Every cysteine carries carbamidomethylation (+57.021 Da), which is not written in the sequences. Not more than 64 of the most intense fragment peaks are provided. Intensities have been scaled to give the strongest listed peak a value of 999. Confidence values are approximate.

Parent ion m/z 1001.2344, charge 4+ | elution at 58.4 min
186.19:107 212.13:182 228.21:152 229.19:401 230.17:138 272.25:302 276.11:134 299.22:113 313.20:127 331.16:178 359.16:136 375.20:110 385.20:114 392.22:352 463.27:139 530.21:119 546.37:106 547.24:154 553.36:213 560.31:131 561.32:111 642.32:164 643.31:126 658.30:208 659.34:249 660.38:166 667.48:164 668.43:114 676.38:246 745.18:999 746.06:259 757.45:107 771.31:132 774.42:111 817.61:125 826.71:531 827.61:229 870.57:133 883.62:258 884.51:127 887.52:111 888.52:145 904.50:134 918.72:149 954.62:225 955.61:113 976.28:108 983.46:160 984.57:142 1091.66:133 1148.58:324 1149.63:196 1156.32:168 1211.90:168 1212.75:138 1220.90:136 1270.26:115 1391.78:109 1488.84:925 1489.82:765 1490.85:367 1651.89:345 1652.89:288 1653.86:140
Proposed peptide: NNYANVDIIM[+15.9949]QTAVQNSCNAIYPGWGHASENPALPR [almost certain]
Mods: oxidation on M10 | Chemical formula: C172H261N51O56S2 | Matched intensity: 68% | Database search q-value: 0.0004 | From protein: Acetyl-CoA carboxylase, putative (Tb08.10K10.720, Q57YR7) | Residues: 97-132 | Taxon: Trypanosoma brucei
Assignments:
272.25  y2
385.20  y3
553.36  y5
667.48  y6
883.62  y8
954.62  y9
1091.66  y10
546.37  y10++
1148.58  y11
1391.78  y13
1488.84  y14
745.18  y14++
1651.89  y15
826.71  y15++
918.72  y17++
1156.32  y21++
771.31  y21+++
870.57  y24+++
229.19  b2
392.22  b3
463.27  b4
676.38  b6
904.50  b8
212.13  b2-NH3
375.20  b3-NH3
560.31  b5-NH3
658.30  b6-H2O
659.34  b6-NH3
774.42  b7-NH3
887.52  b8-NH3
884.51  y8 isotope
955.61  y9 isotope
1149.63  y11 isotope
1489.82  y14 isotope
1652.89  y15 isotope

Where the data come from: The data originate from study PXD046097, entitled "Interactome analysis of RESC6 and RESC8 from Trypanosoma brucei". Material from Trypanosoma brucei was analysed. Recorded for this sample: strain: procyclic form 29-13; material: mitochondrial extract; extract: streptavidin pulldown of biotinylated proteins; genotype: parental (no TurboID). Digestion enzyme: trypsin. Fragmentation by HCD; spectra measured on Orbitrap Fusion Lumos. Fragment tolerance: 0.5 m/z.